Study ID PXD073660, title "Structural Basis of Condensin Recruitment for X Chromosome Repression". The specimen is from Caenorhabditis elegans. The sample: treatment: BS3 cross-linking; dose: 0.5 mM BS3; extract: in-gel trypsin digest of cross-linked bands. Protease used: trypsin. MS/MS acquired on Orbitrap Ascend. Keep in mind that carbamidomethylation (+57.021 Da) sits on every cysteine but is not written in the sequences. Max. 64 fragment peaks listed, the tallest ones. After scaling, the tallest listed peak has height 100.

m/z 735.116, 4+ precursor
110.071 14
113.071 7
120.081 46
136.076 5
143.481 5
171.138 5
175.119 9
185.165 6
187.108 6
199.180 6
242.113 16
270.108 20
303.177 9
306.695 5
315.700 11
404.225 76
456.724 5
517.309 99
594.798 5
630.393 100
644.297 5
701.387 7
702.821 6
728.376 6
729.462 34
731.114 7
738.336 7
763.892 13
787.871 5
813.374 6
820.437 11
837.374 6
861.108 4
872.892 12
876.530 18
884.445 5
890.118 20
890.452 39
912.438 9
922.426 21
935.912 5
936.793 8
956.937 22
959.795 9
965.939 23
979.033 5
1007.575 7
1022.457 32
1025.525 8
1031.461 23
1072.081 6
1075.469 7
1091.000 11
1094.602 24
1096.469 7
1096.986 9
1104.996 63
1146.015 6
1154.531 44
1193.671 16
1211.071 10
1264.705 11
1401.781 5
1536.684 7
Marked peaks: y1 +R = 175.119 | y2 +Q = 303.177 | y3 +T = 404.225 | y4 +L = 517.309 | y5 +I = 630.393 | y5 2+ = 315.700 | y6 +V = 729.462 | y7 +F = 876.530 | y8 +M = 1007.575 | y9 +S = 1094.602 | y10 +V = 1193.671 | y11 +A = 1264.705 | y12 2+ +H = 701.387 | y17 2+ = 979.033 | y19 2+ +SV = 1072.081 | y23 3+ = 861.108 | y24 3+ +S = 890.118 | b2 +[Delta:H(2)C(2)]-NE = 270.108 | b14 = 1536.684 | b15 2+ +H = 837.374 | b16 2+ +A = 872.892 | b17 2+ +V = 922.426 | b18 2+ +S = 965.939 | b18 3+ = 644.297 | b19 2+ +M = 1031.461 | b20 2+ +F = 1104.996 | b21 2+ +V = 1154.531 | b22 2+ +I = 1211.071 | y5-H2O 2+ = 306.695 | b18-H2O 2+ = 956.937 | b19-H2O 2+ = 1022.457 | b21-NH3 2+ = 1146.015 | a1 = 113.071 | a2 = 242.113 | int(SV) = 187.108 | immonium H = 110.071 | immonium F = 120.081 | y24 3+ isotope = 890.452
Candidate: [Delta:H(2)C(2)]-NESGEDHSVDVELVHAVSMFVILTQR [likely, 80%]